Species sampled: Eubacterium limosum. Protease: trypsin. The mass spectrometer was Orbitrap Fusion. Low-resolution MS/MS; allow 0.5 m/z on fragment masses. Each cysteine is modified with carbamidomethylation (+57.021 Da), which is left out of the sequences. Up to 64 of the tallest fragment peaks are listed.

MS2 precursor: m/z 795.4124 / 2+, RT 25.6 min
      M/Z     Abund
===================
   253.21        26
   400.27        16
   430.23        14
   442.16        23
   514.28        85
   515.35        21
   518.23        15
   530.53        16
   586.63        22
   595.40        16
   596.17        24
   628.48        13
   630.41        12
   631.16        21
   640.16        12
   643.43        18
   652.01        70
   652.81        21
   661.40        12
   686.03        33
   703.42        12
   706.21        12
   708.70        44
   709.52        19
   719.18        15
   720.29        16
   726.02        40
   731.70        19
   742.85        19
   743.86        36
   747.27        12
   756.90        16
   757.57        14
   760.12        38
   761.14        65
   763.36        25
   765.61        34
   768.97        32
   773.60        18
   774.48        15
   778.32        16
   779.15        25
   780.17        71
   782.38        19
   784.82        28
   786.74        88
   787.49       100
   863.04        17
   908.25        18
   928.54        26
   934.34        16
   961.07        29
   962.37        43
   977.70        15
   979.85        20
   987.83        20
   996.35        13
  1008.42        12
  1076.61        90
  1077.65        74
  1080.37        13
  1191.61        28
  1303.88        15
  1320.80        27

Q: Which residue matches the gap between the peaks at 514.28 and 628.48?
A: The distance between the peaks is 114.20, which fits the residue mass of asparagine (N), 114.04.

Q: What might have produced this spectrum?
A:
#1 LREDNYHFNLLR (prob. 99%)

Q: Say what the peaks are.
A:
* 253.21 = b2-NH3
* 400.27 = y6^2
* 514.28 = b4
* 515.35 = y4
* 595.40 = b9^2
* 628.48 = b5
* 652.01 = b10^2 or y10-H2O^2
* 763.36 = a6
* 786.74 = precursor-H2O^2
* 928.54 = b7
* 962.37 = y7
* 1076.61 = y8
* 1077.65 = y8 iso1
* 1191.61 = y9
* 1320.80 = y10